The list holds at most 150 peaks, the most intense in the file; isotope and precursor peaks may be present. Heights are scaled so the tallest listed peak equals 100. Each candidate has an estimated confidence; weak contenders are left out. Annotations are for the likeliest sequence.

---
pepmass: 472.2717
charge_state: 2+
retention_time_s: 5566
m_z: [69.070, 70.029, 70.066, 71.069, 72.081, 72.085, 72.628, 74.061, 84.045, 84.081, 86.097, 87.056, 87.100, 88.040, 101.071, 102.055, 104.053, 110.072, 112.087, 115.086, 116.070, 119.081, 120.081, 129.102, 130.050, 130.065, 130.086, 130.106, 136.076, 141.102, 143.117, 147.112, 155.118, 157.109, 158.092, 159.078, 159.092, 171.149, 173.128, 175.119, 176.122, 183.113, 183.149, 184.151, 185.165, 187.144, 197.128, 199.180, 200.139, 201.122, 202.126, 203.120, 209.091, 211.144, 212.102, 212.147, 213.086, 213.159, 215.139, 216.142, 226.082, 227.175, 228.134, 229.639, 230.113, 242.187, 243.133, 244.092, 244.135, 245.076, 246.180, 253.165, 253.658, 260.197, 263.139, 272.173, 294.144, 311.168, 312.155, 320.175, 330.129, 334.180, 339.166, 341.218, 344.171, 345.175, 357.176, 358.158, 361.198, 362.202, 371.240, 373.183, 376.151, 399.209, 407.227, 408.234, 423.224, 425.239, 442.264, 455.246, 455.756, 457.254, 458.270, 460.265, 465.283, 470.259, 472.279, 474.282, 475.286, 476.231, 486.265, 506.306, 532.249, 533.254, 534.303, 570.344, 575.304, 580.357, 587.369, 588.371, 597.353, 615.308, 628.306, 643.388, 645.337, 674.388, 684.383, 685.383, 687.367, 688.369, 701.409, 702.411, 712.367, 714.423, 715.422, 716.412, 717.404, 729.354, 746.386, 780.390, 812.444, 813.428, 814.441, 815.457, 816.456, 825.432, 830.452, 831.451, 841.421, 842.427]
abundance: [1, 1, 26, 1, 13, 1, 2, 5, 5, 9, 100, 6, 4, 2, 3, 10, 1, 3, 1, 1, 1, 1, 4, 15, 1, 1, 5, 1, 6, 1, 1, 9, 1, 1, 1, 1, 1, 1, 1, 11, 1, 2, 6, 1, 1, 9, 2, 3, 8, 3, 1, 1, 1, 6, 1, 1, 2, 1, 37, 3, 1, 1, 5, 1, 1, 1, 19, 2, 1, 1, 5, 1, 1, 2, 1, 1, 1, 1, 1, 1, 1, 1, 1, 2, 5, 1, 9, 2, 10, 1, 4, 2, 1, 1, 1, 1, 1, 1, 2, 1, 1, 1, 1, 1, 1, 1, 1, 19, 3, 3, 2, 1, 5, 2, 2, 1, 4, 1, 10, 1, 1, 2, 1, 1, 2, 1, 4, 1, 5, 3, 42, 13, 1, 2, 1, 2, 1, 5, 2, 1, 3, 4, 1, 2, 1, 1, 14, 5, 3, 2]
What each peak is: 175.119 is y1, 361.198 is y2, 474.282 is y3, 587.369 is y4, 701.409 is y5, 830.452 is y6, 243.133 is b2, 357.176 is b3, 470.259 is b4, 157.109 is y1-H2O, 158.092 is y1-NH3, 344.171 is y2-NH3, 457.254 is y3-NH3, 570.344 is y4-NH3, 684.383 is y5-NH3, 812.444 is y6-H2O, 813.428 is y6-NH3, 339.166 is b3-H2O, 215.139 is a2, 442.264 is a4, 199.180 is II-CO internal, 200.139 is NI-CO internal, 226.082 is EN-H2O internal, 227.175 is II internal, 228.134 is NI internal, 244.092 is EN internal, 341.218 is NII internal, 84.045 is immonium E-H2O, 86.097 is immonium L/I, 87.056 is immonium N, 102.055 is immonium E, 112.087 is immonium R-NH3, 159.092 is immonium W, 87.100 is immonium L/I iso1, 176.122 is y1 iso1, 216.142 is a2 iso1, 244.135 is b2 iso1, 345.175 is y2-NH3 iso1, 362.202 is y2 iso1, 475.286 is y3 iso1, 588.371 is y4 iso1, 685.383 is y5-NH3 iso1, 702.411 is y5 iso1, 831.451 is y6 iso1
Likeliest peptide: LENIIWR
Confidence: 0.99
Calculated mass: 942.5287 Da
Matched intensity: 60%
Bond coverage: 6 of 6

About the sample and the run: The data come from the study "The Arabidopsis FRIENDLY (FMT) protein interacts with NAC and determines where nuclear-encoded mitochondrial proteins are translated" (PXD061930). Derived from Arabidopsis thaliana. The study asks which proteins are near the Arabidopsis FRIENDLY (FMT) protein during translation, using TurboID proximity labelling. Seedlings expressing Turbo-FMT or the Turbo-YFP control were labelled with biotin, with or without prior cycloheximide to block translation. Biotinylated proteins were purified and identified by LC-MS/MS. Recorded for this sample: material: seedlings; time: 8 days growth, 6 h biotin labelling; medium: liquid medium; extract: streptavidin-purified biotinylated proteins, on-bead trypsin digest. Cleavage enzyme: trypsin. Instrument: Q Exactive Plus.